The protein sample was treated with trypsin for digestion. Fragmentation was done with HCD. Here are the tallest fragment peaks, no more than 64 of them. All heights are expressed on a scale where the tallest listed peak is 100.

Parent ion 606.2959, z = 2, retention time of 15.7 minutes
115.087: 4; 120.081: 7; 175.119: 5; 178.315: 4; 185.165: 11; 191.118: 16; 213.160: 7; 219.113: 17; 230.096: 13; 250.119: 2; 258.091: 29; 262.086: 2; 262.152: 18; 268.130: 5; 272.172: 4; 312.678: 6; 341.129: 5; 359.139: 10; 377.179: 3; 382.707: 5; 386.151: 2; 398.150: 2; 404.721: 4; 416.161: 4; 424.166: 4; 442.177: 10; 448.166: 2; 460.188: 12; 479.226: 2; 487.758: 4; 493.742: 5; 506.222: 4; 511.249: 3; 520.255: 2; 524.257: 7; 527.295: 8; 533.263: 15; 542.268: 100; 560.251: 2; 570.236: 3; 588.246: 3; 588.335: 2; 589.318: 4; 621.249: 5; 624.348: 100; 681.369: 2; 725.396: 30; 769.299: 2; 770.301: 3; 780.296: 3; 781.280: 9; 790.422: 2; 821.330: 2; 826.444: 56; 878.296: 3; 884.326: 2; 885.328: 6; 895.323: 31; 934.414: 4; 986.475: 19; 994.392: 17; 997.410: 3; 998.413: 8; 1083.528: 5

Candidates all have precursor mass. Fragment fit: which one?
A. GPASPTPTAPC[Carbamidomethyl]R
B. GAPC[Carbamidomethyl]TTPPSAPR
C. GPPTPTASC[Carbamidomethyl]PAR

Answer: B
Matching b and y ions: 4 for A, 13 for B and 1 for C.

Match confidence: 99%
Peak identities: 175.119 -> y1, 230.096 -> internal-PC[Carbamidomethyl]-CO, 258.091 -> internal-PC[Carbamidomethyl], 262.086 -> internal-C[Carbamidomethyl]T, 272.172 -> y2, 312.678 -> y6^2, 341.129 -> internal-PC[Carbamidomethyl]T-H2O, 359.139 -> internal-PC[Carbamidomethyl]T, 386.151 -> b4, 404.721 -> y8-H2O^2, 460.188 -> internal-PC[Carbamidomethyl]TT, 493.742 -> y9^2, 527.295 -> y5, 533.263 -> y10-H2O^2, 542.268 -> y10^2, 560.251 -> a6, 570.236 -> b6-H2O, 588.246 -> b6, 624.348 -> y6, 725.396 -> y7, 826.444 -> y8, 986.475 -> y9, 1083.528 -> y10